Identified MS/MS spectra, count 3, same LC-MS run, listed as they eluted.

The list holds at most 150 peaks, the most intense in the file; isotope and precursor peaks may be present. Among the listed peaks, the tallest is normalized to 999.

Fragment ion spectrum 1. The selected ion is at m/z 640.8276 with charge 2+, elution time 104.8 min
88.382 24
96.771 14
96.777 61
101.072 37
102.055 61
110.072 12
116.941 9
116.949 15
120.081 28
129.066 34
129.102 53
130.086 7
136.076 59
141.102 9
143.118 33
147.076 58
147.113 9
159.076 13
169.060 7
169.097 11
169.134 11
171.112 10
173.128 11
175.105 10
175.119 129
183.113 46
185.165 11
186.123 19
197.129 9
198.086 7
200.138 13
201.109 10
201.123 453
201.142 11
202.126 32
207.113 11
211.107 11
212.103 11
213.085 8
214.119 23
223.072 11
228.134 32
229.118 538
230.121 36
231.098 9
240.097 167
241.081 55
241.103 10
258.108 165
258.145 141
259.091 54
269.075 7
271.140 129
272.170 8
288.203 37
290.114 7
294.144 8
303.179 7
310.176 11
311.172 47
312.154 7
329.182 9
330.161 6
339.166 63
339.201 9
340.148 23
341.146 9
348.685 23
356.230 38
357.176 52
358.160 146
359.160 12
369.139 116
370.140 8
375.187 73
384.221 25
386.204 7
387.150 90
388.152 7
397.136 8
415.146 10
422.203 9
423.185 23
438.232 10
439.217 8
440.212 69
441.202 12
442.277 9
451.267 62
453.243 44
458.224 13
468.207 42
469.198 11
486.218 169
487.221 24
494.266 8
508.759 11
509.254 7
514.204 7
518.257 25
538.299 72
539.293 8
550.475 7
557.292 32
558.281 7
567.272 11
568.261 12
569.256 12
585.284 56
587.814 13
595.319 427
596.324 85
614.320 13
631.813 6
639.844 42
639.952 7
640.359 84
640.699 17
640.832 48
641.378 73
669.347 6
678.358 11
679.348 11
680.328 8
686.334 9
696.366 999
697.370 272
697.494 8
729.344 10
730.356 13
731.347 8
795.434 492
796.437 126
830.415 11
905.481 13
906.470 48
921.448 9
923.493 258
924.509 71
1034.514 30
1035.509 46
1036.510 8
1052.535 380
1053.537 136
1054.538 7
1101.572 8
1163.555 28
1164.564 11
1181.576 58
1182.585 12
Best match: VEEQVTGSYLR
Certainty: very strong, 99%
Could also be: nothing close
Chemical formula: C55H89N15O20
Precursor neutral mass: 1279.641 Da
Order not fixed by the main ion series: none
Labelled peaks:
m/z 175.119: y1+
m/z 288.203: y2+
m/z 451.267: y3+
m/z 538.299: y4+
m/z 595.319: y5+
m/z 696.366: y6+
m/z 348.685: y6++
m/z 795.434: y7+
m/z 923.493: y8+
m/z 1052.535: y9+
m/z 1181.576: y10+
m/z 229.118: b2+
m/z 358.160: b3+
m/z 486.218: b4+
m/z 585.284: b5+
m/z 686.334: b6+
m/z 678.358: y6-H2O+
m/z 905.481: y8-H2O+
m/z 906.470: y8-NH3+
m/z 453.243: y8-H2O++
m/z 1035.509: y9-NH3+
m/z 518.257: y9-NH3++
m/z 211.107: b2-H2O+
m/z 340.148: b3-H2O+
m/z 468.207: b4-H2O+
m/z 567.272: b5-H2O+
m/z 568.261: b5-NH3+
m/z 201.123: a2+
m/z 330.161: a3+
m/z 458.224: a4+
m/z 557.292: a5+
m/z 159.076: int TG
m/z 200.138: int QV-CO
m/z 228.134: int QV
m/z 231.098: int EE-CO
m/z 240.097: int EQ-H2O
m/z 241.081: int EE-H2O
m/z 258.108: int EQ
m/z 258.145: int VTG
m/z 259.091: int EE
m/z 311.172: int QVT-H2O
m/z 329.182: int QVT
m/z 339.166: int EQV-H2O
m/z 357.176: int EQV
m/z 369.139: int EEQ-H2O
m/z 386.204: int QVTG
m/z 387.150: int EEQ
m/z 101.072: immonium Q
m/z 102.055: immonium E
m/z 136.076: immonium Y
m/z 202.126: a2+ iso1
m/z 230.121: b2+ iso1
m/z 241.103: int EQ-H2O iso1
m/z 359.160: b3+ iso1
m/z 370.140: int EEQ-H2O iso1
m/z 388.152: int EEQ iso1
m/z 487.221: b4+ iso1
m/z 596.324: y5+ iso1
m/z 697.370: y6+ iso1
m/z 796.437: y7+ iso1
m/z 1036.510: y9-NH3+ iso1
m/z 1053.537: y9+ iso1
m/z 1054.538: y9+ iso2
m/z 1182.585: y10+ iso1

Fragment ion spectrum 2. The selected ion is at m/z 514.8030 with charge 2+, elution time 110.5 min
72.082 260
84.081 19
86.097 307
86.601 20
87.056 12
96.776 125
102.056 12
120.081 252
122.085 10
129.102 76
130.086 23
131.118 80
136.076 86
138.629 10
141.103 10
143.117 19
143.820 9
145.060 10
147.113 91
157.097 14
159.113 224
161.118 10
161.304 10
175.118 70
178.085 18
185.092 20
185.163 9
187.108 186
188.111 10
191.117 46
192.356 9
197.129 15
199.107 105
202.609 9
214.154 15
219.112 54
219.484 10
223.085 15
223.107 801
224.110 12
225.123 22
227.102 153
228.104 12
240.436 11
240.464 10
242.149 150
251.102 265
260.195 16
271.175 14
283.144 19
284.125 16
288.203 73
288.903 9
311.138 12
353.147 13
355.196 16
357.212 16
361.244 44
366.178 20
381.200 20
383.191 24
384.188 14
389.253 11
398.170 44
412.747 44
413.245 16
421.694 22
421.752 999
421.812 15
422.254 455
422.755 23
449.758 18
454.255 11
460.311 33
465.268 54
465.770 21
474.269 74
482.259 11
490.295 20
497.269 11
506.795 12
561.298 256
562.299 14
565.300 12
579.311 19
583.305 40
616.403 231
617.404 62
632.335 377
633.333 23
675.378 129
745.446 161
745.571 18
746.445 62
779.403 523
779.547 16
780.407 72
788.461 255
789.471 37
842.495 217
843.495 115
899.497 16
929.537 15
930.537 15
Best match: VSPEGVVTLK
Certainty: very strong, 99%
Could also be: nothing close
Chemical formula: C46H81N11O15
Precursor neutral mass: 1027.591 Da
Order not fixed by the main ion series: G5-V6
Labelled peaks:
m/z 147.113: y1+
m/z 260.195: y2+
m/z 361.244: y3+
m/z 460.311: y4+
m/z 616.403: y6+
m/z 745.446: y7+
m/z 842.495: y8+
m/z 421.752: y8++
m/z 929.537: y9+
m/z 465.268: y9++
m/z 187.108: b2+
m/z 129.102: y1-H2O+
m/z 130.086: y1-NH3+
m/z 412.747: y8-H2O++
m/z 159.113: a2+
m/z 284.125: int PEG
m/z 357.212: int GVVT
m/z 383.191: int PEGV
m/z 482.259: int PEGVV
m/z 583.305: int PEGVVT
m/z 72.082: immonium V
m/z 84.081: immonium K-NH3
m/z 86.097: immonium L/I
m/z 102.056: immonium E
m/z 188.111: b2+ iso1
m/z 413.245: y8-H2O++ iso1
m/z 422.254: y8++ iso1
m/z 422.755: y8++ iso2
m/z 465.770: y9++ iso1
m/z 617.404: y6+ iso1
m/z 746.445: y7+ iso1
m/z 843.495: y8+ iso1
m/z 930.537: y9+ iso1
Likely also present: SYFASGELR, 2+, precursor 515.25. Ions: y1+ 175.118, b2+ 251.102, y2+ 288.203, b3+ 398.170, y4+ 474.269, y5+ 561.298, y6+ 632.335, y7+ 779.403

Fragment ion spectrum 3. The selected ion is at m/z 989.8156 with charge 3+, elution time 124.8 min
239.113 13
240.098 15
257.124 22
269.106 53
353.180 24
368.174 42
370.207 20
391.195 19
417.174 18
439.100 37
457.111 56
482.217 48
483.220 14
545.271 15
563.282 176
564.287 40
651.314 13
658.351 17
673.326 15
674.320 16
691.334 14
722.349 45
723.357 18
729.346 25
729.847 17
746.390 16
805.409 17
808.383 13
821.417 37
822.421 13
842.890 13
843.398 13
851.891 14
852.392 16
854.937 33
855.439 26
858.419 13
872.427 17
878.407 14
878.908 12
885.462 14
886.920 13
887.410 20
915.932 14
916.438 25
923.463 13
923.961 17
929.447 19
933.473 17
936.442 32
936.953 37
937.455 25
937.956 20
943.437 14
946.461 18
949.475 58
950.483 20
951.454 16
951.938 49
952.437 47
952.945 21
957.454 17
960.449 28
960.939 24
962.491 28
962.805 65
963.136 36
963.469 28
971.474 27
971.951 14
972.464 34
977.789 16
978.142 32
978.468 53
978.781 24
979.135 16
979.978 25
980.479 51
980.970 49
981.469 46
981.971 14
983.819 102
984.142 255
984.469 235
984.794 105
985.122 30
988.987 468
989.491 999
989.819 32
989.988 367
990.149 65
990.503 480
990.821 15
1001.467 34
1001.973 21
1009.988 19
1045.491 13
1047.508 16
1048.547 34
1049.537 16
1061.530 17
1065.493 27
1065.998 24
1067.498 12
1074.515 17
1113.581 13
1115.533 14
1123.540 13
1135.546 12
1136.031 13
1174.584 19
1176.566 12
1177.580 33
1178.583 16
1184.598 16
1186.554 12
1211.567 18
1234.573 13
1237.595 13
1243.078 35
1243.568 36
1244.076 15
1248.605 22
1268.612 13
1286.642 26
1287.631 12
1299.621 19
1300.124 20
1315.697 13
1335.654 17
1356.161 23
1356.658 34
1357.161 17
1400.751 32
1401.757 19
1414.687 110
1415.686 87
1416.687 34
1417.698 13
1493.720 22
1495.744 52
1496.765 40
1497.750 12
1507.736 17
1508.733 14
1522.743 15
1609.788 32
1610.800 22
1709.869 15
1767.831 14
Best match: QQLINTHQTHGTDTGSAEVQVAM(ox)LSER
Certainty: very strong, 99%
Could also be: nothing close
Chemical formula: C121H199N39O46S
Precursor neutral mass: 2966.425 Da
Order not fixed by the main ion series: N5-T6, H7-D13, T14-G15, M23-L24, S25-R27
Labelled peaks:
m/z 391.195: y3+
m/z 651.314: y5+
m/z 722.349: y6+
m/z 821.417: y7+
m/z 949.475: y8+
m/z 1048.547: y9+
m/z 1177.580: y10+
m/z 1248.605: y11+
m/z 1335.654: y12+
m/z 1493.720: y14+
m/z 1135.546: y21++
m/z 1243.078: y23++
m/z 1299.621: y24++
m/z 1356.161: y25++
m/z 257.124: b2+
m/z 370.207: b3+
m/z 960.449: b18++
m/z 1009.988: b19++
m/z 1123.540: b21++
m/z 658.351: y6-CH4SO+
m/z 1113.581: y10-CH4SO+
m/z 943.437: y18-H2O++
m/z 239.113: b2-H2O+
m/z 240.098: b2-NH3+
m/z 353.180: b3-NH3+
m/z 946.461: b8-NH3+
m/z 1047.508: b9-NH3+
m/z 1184.598: b10-NH3+
m/z 729.346: b13-NH3++
m/z 808.383: b15-NH3++
m/z 851.891: b16-NH3++
m/z 886.920: b17-H2O++
m/z 887.410: b17-NH3++
m/z 951.454: b18-H2O++
m/z 951.938: b18-NH3++
m/z 1001.467: b19-NH3++
m/z 1065.493: b20-NH3++
m/z 983.819: p-H2O+++
m/z 984.142: p-NH3+++
m/z 723.357: y6+ iso1
m/z 729.847: b13-NH3++ iso1
m/z 822.421: y7+ iso1
m/z 852.392: b16-NH3++ iso1
m/z 950.483: y8+ iso1
m/z 952.437: b18-NH3++ iso1
m/z 952.945: b18-NH3++ iso2
m/z 984.469: p-NH3+++ iso1
m/z 1001.973: b19-NH3++ iso1
m/z 1065.998: b20-NH3++ iso1
m/z 1178.583: y10+ iso1
m/z 1300.124: y24++ iso1
m/z 1356.658: y25++ iso1
m/z 1357.161: y25++ iso2

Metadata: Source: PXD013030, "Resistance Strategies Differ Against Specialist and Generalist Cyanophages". Recorded for this sample: organism: Synechococcus; treatment: cyanophage infection. Digestion: trypsin. Setup: Q Exactive, HCD.